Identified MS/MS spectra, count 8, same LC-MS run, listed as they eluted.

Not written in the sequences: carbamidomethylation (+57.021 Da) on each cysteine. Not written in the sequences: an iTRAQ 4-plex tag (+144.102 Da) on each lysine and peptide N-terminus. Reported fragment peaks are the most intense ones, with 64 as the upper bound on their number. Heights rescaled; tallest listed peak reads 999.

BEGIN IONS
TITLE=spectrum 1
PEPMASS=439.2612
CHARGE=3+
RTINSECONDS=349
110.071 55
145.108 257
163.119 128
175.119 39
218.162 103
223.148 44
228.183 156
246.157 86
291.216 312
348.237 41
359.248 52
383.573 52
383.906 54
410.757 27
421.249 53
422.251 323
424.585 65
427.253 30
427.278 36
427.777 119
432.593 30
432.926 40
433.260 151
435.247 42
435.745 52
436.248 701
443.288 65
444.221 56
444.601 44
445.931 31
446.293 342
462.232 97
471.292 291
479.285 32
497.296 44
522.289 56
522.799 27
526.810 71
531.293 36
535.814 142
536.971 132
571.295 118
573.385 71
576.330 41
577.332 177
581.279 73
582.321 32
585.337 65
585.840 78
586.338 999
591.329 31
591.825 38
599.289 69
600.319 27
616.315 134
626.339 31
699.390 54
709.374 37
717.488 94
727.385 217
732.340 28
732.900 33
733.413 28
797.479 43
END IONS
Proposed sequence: TESHKPGK (almost certain)
Mods: only the fixed ones
Fragment ions:
291.216,y1
348.237,y2
223.148,y3++
717.488,y4
359.248,y4++
427.777,y5++
471.292,y6++
535.814,y7++
246.157,b1
462.232,b3
599.289,b4
436.248,b5++
427.278,y3-H2O
526.810,y7-H2O++
444.221,b3-H2O
581.279,b4-H2O
218.162,a1
571.295,a4
433.260,parent-H2O+++
479.285,int. SHK-H2O
497.296,int. SHK
626.339,int. ESHK
110.071,H immonium
145.108,whole tag

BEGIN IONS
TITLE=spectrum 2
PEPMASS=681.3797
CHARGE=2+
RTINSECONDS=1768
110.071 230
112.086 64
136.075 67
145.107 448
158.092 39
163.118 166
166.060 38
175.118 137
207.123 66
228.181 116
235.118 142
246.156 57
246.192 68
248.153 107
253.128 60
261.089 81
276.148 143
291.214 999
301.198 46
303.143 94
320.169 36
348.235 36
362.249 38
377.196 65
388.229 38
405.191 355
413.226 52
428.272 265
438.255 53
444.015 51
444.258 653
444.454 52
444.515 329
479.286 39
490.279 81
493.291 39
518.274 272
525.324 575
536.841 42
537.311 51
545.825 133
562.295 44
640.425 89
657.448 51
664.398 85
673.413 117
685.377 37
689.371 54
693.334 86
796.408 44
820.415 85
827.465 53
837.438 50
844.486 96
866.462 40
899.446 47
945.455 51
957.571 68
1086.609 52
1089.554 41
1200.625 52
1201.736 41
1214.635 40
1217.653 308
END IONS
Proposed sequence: MEIYRPHK (almost certain)
Mods: only the fixed ones
Fragment ions:
291.214,y1
428.272,y2
525.324,y3
844.486,y5
957.571,y6
479.286,y6++
1086.609,y7
276.148,b1
405.191,b2
518.274,b3
837.438,b5
664.398,y4-NH3
827.465,y5-NH3
820.415,b5-NH3
248.153,a1
377.196,a2
490.279,a3
207.123,int. PH-CO
235.118,int. PH
320.169,int. YR
562.295,int. EIYR
110.071,H immonium
112.086,R-NH3 immonium
136.075,Y immonium
145.107,whole tag

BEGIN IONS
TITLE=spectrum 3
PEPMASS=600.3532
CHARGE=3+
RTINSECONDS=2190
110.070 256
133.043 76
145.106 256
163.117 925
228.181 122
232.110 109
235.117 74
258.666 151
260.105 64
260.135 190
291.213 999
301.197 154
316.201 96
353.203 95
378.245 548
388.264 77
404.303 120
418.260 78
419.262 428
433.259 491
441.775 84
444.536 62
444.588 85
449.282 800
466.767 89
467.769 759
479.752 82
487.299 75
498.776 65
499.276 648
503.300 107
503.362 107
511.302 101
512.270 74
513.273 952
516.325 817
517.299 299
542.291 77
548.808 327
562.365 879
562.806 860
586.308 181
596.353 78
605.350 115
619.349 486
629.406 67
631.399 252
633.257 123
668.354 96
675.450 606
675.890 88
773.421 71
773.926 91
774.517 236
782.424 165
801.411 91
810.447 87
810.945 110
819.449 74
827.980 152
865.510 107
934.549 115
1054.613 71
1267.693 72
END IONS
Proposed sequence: DVKPHCVLLASK (almost certain)
Mods: only the fixed ones
Fragment ions:
291.213,y1
378.245,y2
449.282,y3
562.365,y4
675.450,y5
774.517,y6
934.549,y7
260.135,b1
631.399,b3
316.201,b3++
865.510,b5
433.259,b5++
513.273,b6++
562.806,b7++
619.349,b8++
675.890,b9++
232.110,int. CV-CO
235.117,int. PH
260.105,int. CV
110.070,H immonium
133.043,C(cam) immonium
145.106,whole tag

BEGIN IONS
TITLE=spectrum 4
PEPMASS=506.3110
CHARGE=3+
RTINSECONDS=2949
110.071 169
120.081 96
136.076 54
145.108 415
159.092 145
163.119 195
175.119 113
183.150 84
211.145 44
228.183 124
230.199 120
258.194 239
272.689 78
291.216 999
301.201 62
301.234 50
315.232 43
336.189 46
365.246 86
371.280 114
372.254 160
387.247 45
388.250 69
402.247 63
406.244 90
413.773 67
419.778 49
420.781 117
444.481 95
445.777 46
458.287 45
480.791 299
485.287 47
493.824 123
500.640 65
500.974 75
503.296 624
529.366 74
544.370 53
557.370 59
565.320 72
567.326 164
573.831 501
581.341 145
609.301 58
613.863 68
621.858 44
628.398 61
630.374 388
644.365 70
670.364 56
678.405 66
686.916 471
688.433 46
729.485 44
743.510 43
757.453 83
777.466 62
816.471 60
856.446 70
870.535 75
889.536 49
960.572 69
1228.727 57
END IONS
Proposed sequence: LLWANKPDK (almost certain)
Mods: only the fixed ones
Fragment ions:
291.216,y1
406.244,y2
503.296,y3
388.250,y4++
889.536,y5
960.572,y6
480.791,y6++
573.831,y7++
630.374,y8++
258.194,b1
371.280,b2
628.398,b4
613.863,b8++
485.287,y3-H2O
565.320,y7-NH3++
621.858,y8-NH3++
230.199,a1
529.366,a3
500.640,parent-NH3+++
387.247,int. NK
458.287,int. ANK
644.365,int. WANK
159.092,W immonium
145.108,whole tag
500.974,parent-NH3+++ iso1

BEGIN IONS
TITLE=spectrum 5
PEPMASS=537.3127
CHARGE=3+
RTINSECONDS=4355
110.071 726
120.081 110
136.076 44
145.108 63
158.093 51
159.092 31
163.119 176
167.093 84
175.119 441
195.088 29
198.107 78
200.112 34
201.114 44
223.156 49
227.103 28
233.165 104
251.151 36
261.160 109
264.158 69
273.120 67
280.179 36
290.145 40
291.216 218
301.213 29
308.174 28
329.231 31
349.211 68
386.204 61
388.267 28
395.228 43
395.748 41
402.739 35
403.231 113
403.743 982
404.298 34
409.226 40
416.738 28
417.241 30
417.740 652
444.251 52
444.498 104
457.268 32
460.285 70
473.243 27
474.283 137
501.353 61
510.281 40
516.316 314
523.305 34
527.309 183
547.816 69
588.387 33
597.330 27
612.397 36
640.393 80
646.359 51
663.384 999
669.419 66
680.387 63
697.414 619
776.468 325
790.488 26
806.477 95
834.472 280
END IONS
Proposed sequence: RPEIGHIFLLDR (almost certain)
Mods: only the fixed ones
Fragment ions:
175.119,y1
290.145,y2
403.231,y3
516.316,y4
663.384,y5
776.468,y6
457.268,y7++
301.213,b1
527.309,b3
264.158,b3++
640.393,b4
697.414,b5
349.211,b5++
834.472,b6
417.740,b6++
474.283,b7++
547.816,b8++
158.093,y1-NH3
273.120,y2-NH3
386.204,y3-NH3
646.359,y5-NH3
510.281,b3-NH3
680.387,b5-NH3
409.226,b6-NH3++
612.397,a4
669.419,a5
806.477,a6
167.093,int. GH-CO
195.088,int. GH
223.156,int. HI-CO
227.103,int. PE
233.165,int. IF-CO
251.151,int. HI
261.160,int. IF
308.174,int. IGH
110.071,H immonium
120.081,F immonium
145.108,whole tag

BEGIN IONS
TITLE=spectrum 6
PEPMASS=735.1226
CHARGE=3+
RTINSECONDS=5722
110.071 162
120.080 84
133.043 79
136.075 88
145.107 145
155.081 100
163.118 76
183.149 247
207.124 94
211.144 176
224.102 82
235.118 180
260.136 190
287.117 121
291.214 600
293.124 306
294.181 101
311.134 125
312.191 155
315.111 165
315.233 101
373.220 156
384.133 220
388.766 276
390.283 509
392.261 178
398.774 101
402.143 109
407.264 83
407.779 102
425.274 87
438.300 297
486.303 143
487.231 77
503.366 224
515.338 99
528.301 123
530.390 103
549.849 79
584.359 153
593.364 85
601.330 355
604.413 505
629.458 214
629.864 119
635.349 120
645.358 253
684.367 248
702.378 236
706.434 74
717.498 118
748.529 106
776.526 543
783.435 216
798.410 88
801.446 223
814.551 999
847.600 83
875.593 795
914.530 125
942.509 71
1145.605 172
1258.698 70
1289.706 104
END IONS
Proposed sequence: KIVFVPGCSIPLTIVK (almost certain)
Mods: only the fixed ones
Fragment ions:
291.214,y1
390.283,y2
503.366,y3
604.413,y4
717.498,y5
814.551,y6
407.779,y6++
530.390,b2
629.458,b3
315.233,b3++
776.526,b4
388.766,b4++
875.593,b5
438.300,b5++
515.338,b7++
398.774,y6-H2O++
629.864,b9-H2O++
748.529,a4
847.600,a5
155.081,int. PG
183.149,int. IP-CO
211.144,int. IP
294.181,int. PLT-H2O
312.191,int. PLT
315.111,int. PGC
402.143,int. PGCS
425.274,int. IPLT
120.080,F immonium
133.043,C(cam) immonium
145.107,whole tag

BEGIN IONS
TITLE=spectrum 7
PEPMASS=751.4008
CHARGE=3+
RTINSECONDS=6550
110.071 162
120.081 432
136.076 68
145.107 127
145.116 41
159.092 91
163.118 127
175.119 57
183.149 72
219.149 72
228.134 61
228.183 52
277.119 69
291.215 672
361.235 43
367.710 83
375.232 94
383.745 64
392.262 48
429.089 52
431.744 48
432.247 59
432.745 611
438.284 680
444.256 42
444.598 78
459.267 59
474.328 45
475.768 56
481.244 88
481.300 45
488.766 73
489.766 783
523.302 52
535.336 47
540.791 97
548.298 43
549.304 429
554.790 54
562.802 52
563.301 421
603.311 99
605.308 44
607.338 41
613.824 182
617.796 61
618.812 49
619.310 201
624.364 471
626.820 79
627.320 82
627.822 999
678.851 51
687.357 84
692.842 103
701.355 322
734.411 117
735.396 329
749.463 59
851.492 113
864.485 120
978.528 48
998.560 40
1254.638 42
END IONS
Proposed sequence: GKFQDNFEFVQWFK (almost certain)
Mods: only the fixed ones
Fragment ions:
291.215,y1
438.284,y2
624.364,y3
851.492,y5
998.560,y6
474.328,b2
749.463,b4
375.232,b4++
864.485,b5
432.745,b5++
978.528,b6
489.766,b6++
563.301,b7++
1254.638,b8
627.822,b8++
701.355,b9++
607.338,y3-NH3
734.411,y4-H2O
735.396,y4-NH3
554.790,b7-NH3++
618.812,b8-H2O++
619.310,b8-NH3++
692.842,b9-NH3++
228.134,int. VQ
277.119,int. FE
120.081,F immonium
159.092,W immonium
145.107,whole tag

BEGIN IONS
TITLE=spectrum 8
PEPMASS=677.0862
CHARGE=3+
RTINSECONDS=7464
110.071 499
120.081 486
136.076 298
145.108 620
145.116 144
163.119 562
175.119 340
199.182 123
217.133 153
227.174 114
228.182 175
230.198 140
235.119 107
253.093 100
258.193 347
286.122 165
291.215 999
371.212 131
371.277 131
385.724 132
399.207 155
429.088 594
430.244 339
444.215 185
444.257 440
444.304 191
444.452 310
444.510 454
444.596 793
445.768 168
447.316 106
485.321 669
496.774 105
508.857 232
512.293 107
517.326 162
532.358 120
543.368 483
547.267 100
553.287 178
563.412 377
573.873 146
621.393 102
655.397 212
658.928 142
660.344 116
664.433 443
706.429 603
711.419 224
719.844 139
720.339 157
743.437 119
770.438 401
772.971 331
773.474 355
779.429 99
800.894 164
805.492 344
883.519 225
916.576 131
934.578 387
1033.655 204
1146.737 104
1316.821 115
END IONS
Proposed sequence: IINPMGLLVEELKK (almost certain)
Mods: only the fixed ones
Fragment ions:
291.215,y1
563.412,y2
934.578,y5
1033.655,y6
517.326,y6++
1146.737,y7
573.873,y7++
658.928,y9++
772.971,y11++
258.193,b1
371.277,b2
485.321,b3
770.438,b6
883.519,b7
916.576,y5-H2O
230.198,a1
286.122,int. PMG
399.207,int. PMGL
512.293,int. PMGLL
145.108,whole tag
773.474,y11++ iso1

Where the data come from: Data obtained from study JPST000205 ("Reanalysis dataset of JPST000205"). Species of origin: Homo sapiens. Experimental condition: strain: HCT116; material: cells; health: colorectal cancer; itraq mix: metastatic clone (116, 117) vs non-metastatic parent clone (114, 115). Digested with trypsin. Measured on LTQ Orbitrap Velos.